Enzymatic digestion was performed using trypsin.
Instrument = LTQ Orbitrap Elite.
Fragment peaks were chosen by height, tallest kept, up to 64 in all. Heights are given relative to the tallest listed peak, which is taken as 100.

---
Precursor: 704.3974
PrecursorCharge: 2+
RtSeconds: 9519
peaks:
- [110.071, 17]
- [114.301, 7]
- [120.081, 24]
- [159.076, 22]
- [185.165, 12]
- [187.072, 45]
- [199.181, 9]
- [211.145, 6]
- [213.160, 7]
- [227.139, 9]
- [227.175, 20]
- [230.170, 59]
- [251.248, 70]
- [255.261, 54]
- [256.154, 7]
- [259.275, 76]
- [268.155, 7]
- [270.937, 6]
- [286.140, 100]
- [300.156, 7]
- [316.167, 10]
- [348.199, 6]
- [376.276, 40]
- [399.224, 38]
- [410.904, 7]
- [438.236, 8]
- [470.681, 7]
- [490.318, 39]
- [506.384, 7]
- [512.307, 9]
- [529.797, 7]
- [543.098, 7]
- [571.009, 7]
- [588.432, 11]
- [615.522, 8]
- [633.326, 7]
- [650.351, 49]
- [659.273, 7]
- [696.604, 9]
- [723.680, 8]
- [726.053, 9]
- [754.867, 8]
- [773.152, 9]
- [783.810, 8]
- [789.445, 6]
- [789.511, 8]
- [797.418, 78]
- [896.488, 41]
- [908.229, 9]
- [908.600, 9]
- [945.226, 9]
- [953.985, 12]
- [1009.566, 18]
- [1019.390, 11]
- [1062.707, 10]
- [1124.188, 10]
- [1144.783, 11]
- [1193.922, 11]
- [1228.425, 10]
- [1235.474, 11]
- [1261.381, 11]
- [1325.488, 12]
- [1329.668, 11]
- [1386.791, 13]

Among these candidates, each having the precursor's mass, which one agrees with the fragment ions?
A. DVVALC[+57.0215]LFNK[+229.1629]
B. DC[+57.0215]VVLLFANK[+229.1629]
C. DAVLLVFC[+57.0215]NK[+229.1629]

Selected: C, DAVLLVFC[+57.0215]NK[+229.1629].

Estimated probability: 99%
Assignments: [(120.081, "immonium F"), (159.076, "a(2)"), (185.165, "internal VL-CO"), (187.072, "b(2)"), (199.181, "internal LL-CO"), (213.160, "internal VL"), (227.175, "internal LL"), (230.170, "whole tag"), (286.140, "b(3)"), (376.276, "y(1)"), (399.224, "b(4)"), (490.318, "y(2)"), (512.307, "b(5)"), (633.326, "y(3)-NH3"), (650.351, "y(3)"), (797.418, "y(4)"), (896.488, "y(5)"), (1009.566, "y(6)")]